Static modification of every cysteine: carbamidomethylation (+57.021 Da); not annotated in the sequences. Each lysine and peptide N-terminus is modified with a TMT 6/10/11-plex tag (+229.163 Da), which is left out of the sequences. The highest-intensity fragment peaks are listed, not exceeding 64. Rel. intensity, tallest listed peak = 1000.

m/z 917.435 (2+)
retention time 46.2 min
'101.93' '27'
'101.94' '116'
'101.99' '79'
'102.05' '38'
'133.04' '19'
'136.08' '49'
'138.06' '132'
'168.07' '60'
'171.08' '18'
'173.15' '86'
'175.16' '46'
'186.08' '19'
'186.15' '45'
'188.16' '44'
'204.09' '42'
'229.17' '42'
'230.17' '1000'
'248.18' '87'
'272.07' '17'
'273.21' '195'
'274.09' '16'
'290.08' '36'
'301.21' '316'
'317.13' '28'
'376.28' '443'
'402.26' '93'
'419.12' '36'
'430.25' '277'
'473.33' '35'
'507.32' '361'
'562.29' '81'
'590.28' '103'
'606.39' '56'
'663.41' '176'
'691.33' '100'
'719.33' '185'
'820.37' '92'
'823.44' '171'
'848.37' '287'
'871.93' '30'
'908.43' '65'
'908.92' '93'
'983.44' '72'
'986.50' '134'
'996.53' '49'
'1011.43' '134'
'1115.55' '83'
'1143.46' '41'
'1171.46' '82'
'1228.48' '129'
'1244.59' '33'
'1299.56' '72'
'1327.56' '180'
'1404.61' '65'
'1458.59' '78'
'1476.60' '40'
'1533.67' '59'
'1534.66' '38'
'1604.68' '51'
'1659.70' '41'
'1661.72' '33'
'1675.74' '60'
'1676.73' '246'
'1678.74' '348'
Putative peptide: AECEEYCGVMK
Estimated confidence: secure
Mods: only the fixed ones
Molecular formula: C71[13C]8H126N16[15N]2O25S3
Calculated mass: 1832.8513 Da
Bond coverage: 10 of 10
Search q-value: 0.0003
Protein match: Protein AMBP (ambp, I3J7Q1)
Organism: Oreochromis niloticus
Annotated peaks: 133.04: immonium C(cam) | 136.08: immonium Y | 230.17: cleaved tag | 272.07: internal-EC-H2O | 273.21: a1 | 290.08: internal-EC | 301.21: b1 | 317.13: internal-CGV | 376.28: y1 | 402.26: a2 | 419.12: internal-ECE | 430.25: b2 | 507.32: y2 | 562.29: a3 | 590.28: b3 | 606.39: y3 | 663.41: y4 | 691.33: a4 | 719.33: b4 | 820.37: a5 | 823.44: y5 | 848.37: b5 | 908.43: parent-H2O++ | 908.92: parent-NH3++ | 983.44: a6 | 986.50: y6 | 1011.43: b6 | 1115.55: y7 | 1143.46: a7 | 1171.46: b7 | 1228.48: b8 | 1244.59: y8 | 1299.56: a9 | 1327.56: b9 | 1404.61: y9 | 1458.59: b10 | 1533.67: y10

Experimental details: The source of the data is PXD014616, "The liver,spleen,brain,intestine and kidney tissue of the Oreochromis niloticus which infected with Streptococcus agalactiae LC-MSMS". Sample origin: Oreochromis niloticus niloticus. Protease for the digest: trypsin. The measurements used Q Exactive as the mass spectrometer and HCD for fragmentation.